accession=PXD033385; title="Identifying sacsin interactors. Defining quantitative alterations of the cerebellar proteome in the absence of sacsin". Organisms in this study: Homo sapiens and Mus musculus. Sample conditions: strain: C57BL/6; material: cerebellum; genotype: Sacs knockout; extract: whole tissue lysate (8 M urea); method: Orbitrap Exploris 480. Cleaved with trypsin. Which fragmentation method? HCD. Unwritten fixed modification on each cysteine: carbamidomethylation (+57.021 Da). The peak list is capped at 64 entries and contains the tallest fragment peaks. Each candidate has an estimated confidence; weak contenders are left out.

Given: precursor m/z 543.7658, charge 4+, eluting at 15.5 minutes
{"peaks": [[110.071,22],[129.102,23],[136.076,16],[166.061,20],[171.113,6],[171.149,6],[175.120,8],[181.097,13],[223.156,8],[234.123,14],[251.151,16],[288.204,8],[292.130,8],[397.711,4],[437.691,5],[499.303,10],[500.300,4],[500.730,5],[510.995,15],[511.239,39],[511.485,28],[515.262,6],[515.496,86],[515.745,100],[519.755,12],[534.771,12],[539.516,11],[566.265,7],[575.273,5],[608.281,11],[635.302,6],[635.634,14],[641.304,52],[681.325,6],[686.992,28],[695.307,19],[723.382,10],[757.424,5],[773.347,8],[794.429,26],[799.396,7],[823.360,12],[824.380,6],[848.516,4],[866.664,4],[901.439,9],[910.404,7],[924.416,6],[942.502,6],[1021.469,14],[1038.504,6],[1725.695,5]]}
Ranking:
#1 IHVDRGSEEKPTQENNYR (99%)
Modifications: none
Molecular formula: C90H142N30O33
Calculated mass: 2171.0356 Da
Precursor error: -0.7 ppm
Bond coverage: 9 of 17
Taxon: Mus musculus
Neutral mass: 2171.034 Da
Order not shown by the fragments: D4-K10, N15-Y17
Fragment annotation: 110.071 -> immonium H, 136.076 -> immonium Y, 175.120 -> y_1, 223.156 -> a_2, 251.151 -> b_2, 511.239 -> y_8²⁺, 515.496 -> y_17⁴⁺, 515.745 -> y_17⁴⁺ iso1, 539.516 -> precursor-NH3⁴⁺, 566.265 -> y_4, 608.281 -> y_15³⁺, 641.304 -> y_16³⁺, 686.992 -> y_17³⁺, 695.307 -> y_5, 823.360 -> y_6, 924.416 -> y_7, 1021.469 -> y_8